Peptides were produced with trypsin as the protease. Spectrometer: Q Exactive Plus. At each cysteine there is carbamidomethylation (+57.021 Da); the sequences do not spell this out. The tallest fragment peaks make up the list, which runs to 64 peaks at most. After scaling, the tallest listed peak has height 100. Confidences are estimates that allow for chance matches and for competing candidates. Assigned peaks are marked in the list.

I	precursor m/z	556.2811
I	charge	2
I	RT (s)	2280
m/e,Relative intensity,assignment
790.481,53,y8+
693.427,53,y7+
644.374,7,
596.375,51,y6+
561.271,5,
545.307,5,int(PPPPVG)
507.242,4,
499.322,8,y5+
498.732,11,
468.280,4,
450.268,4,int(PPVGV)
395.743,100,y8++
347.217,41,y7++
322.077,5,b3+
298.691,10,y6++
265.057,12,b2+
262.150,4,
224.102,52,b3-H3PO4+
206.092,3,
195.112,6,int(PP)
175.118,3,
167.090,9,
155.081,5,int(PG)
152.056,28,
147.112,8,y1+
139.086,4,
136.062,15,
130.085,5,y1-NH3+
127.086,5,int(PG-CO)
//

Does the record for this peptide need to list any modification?
Yes: phosphorylation on S1.

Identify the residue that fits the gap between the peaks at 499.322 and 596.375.
The distance between the peaks is 97.053, which fits the residue mass of proline (P), 97.053.

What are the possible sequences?
S[Phospho]PGPPPPVGVK [very high]

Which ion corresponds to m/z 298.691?
The peak at m/z 298.691 is the ion y6++, which here means the last 6 residues (PPVGVK), charge 2+.

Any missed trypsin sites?
Missed sites: 0.

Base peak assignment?
The annotation at m/z 395.743 is y8++, which stands for the last 8 residues (PPPPVGVK), charge 2+.

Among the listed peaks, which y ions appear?
y1, y5, y6, y7 and y8.